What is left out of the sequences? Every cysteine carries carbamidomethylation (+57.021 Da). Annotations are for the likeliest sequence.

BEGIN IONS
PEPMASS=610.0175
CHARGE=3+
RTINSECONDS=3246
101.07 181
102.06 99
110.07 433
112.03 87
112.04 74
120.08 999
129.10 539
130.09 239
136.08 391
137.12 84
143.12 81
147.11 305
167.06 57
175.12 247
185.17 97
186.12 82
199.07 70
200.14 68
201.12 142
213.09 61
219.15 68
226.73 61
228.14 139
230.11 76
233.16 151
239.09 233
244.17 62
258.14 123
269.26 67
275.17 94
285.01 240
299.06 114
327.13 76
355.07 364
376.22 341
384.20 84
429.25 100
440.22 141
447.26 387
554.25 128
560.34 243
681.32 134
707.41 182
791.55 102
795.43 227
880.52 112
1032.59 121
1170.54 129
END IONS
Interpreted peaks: y1 at 147.11, y2 at 275.17, y3 at 376.22, y4 at 447.26, y5 at 560.34, y6 at 707.41, b8 at 795.43, y1-18 at 129.10, y1-17 at 130.09, y2-17 at 258.14, y4-18 at 429.25, GGL internal at 228.14, PDGG internal at 327.13, NLPD internal at 440.22, Q immonium at 101.07, F immonium at 120.08
What it could be:
1) KINLPDGGLNVFIATQK [90%]
Elemental formula: C83H138N22O24; Calculated monoisotopic mass: 1827.0254 Da; Precursor error: +2.9 ppm; Cleavages seen: 7 of 16; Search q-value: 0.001; Protein: Lon protease (lon, S5ZQV9); Residues: 86-102; Observed mass: 1827.031 Da; Residues the ladder does not order: K1-G8, L9-V11

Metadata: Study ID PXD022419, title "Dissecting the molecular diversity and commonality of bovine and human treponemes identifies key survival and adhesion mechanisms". Recorded for this sample: organism: Treponema pedis; material: cell pellet. Digestion enzyme: trypsin. Which instrument? Q Exactive.